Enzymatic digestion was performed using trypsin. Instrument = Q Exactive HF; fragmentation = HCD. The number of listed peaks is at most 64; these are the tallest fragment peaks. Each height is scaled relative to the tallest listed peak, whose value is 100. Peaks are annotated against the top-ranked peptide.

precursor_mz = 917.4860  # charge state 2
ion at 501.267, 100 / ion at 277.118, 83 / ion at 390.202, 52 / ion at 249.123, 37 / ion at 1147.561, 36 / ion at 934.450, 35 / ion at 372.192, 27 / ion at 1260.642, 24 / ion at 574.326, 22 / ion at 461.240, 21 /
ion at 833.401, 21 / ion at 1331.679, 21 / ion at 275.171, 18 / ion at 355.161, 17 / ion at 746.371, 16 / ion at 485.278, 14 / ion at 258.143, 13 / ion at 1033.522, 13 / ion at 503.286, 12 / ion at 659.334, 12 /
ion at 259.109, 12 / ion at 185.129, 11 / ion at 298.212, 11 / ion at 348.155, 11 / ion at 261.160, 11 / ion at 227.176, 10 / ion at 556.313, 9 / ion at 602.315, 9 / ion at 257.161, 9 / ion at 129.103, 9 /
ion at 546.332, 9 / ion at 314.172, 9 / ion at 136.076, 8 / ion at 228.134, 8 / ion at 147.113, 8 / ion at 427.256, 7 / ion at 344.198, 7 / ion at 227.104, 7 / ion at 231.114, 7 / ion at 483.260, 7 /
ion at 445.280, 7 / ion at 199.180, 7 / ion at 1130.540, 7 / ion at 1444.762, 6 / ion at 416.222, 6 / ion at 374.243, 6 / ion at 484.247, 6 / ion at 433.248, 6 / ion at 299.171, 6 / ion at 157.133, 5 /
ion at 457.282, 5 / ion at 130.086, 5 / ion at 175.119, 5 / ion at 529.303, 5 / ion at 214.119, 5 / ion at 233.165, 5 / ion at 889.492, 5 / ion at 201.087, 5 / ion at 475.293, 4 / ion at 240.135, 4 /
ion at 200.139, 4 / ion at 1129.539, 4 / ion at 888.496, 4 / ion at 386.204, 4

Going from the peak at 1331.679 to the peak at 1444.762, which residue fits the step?
The gap equals 113.083 and corresponds to leucine or isoleucine (L/I), which has a residue mass of 113.084.

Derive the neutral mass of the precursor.
The value is 1832.957 Da, the product of (m/z − 1.00728) and 2.

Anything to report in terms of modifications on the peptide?
No, nothing to report.

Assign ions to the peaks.
y4: 501.267
b2: 277.118
b3: 390.202
a2: 249.123
y11: 1147.561
y9: 934.450
b3-H2O: 372.192
y12: 1260.642
b5: 574.326
y8: 833.401
y13: 1331.679
y2: 275.171
internal-PEQ: 355.161
y7: 746.371
b4-H2O: 485.278
y2-NH3: 258.143
y10: 1033.522
b4: 503.286
y6: 659.334
b2-H2O: 259.109
internal-LA: 185.129
internal-LLA: 298.212
internal-FL: 261.160
internal-LL: 227.176
b5-H2O: 556.313
y5: 602.315
y2-H2O: 257.161
y1-H2O: 129.103
a5: 546.332
internal-IN: 228.134
y1: 147.113
internal-PE: 227.104
y4-H2O: 483.260
internal-FLLA: 445.280
internal-LL-CO: 199.180
y11-NH3: 1130.540
y14: 1444.762
internal-FLL: 374.243
internal-AIN: 299.171
internal-LA-CO: 157.133
y1-NH3: 130.086
internal-NV: 214.119
internal-FL-CO: 233.165
a4: 475.293
internal-IN-CO: 200.139
y11-H2O: 1129.539
y3-H2O: 386.204

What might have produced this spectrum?
* EFLLAINVTSSGTPEQK | 0.99

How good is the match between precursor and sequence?
theoretical_mz=917.4833; error=+3.0 ppm.

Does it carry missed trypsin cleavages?
Zero missed sites.